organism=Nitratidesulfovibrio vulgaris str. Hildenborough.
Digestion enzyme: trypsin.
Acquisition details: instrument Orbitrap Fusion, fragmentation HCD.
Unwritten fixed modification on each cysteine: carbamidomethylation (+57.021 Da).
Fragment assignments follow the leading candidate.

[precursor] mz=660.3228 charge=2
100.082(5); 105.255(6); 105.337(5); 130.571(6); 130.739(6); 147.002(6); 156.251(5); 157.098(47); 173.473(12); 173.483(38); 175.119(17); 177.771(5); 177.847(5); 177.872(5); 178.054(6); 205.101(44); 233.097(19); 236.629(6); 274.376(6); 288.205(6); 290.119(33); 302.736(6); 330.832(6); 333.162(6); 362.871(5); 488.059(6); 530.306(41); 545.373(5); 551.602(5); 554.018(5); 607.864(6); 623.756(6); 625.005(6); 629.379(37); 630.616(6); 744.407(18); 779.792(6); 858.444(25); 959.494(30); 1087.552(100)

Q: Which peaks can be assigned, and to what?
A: 175.119 (y1), 288.205 (y2), 530.306 (y5), 629.379 (y6), 744.407 (y7), 858.444 (y8), 959.494 (y9), 1087.552 (y11), 233.097 (b2), 290.119 (b3), 205.101 (a2), 157.098 (internal VG)

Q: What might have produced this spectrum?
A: TMGATNDVGNAIR
Confidence in the match: confident

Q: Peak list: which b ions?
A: b2 and b3.

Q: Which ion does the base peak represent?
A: The peak at m/z 1087.552 is y11: the last 11 residues (GATNDVGNAIR), charge 1+.

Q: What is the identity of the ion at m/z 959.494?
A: The ion y9 gives the peak at m/z 959.494; it corresponds to the last 9 residues (TNDVGNAIR), charge 1+.